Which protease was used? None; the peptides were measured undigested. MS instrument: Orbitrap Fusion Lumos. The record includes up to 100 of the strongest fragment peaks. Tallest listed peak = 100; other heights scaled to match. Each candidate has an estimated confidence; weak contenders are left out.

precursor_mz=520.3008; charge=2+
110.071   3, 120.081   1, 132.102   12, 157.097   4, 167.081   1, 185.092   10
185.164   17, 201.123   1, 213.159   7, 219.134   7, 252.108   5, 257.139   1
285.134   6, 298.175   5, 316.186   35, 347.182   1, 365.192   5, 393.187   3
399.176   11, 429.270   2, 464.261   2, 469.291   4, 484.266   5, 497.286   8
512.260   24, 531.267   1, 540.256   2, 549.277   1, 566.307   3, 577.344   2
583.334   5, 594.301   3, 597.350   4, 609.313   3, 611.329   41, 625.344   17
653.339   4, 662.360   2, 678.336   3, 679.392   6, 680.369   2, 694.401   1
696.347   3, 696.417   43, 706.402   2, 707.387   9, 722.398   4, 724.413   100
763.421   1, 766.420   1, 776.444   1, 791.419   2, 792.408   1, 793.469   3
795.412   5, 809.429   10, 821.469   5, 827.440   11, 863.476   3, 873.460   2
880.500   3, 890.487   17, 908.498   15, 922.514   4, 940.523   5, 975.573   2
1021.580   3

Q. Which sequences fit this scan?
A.
1. VLFHNLPSL (confident, 99%)

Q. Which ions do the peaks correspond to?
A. 110.071 = immonium H | 120.081 = immonium F | 132.102 = y(1) | 157.097 = int(PS-CO) | 167.081 = int(PS-H2O) | 185.092 = int(PS) | 185.164 = a(2) | 201.123 = y(2)-H2O | 213.159 = b(2) | 219.134 = y(2) | 252.108 = int(HN) | 257.139 = int(FH-CO) | 285.134 = int(FH) | 298.175 = y(3)-H2O | 316.186 = y(3) | 365.192 = int(HNL) | 399.176 = int(FHN) | 429.270 = y(4) | 469.291 = a(4) | 497.286 = b(4) | 512.260 = int(LFHN) | 583.334 = a(5) | 594.301 = b(5)-NH3 | 611.329 = b(5) | 662.360 = y(6)-H2O | 680.369 = y(6) | 696.417 = a(6) | 706.402 = b(6)-H2O | 707.387 = b(6)-NH3 | 724.413 = b(6) | 793.469 = a(7) | 809.429 = y(7)-H2O | 821.469 = b(7) | 827.440 = y(7) | 880.500 = a(8) | 890.487 = b(8)-H2O | 908.498 = b(8) | 922.514 = y(8)-H2O | 940.523 = y(8)

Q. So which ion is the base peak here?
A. The peak at m/z 724.413 comes from b(6), that is, the first 6 residues (VLFHNL), charge 1+.

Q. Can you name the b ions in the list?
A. b2, b4, b5, b6, b7 and b8.

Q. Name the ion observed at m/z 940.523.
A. What appears at m/z 940.523 is y(8), namely the last 8 residues (LFHNLPSL), charge 1+.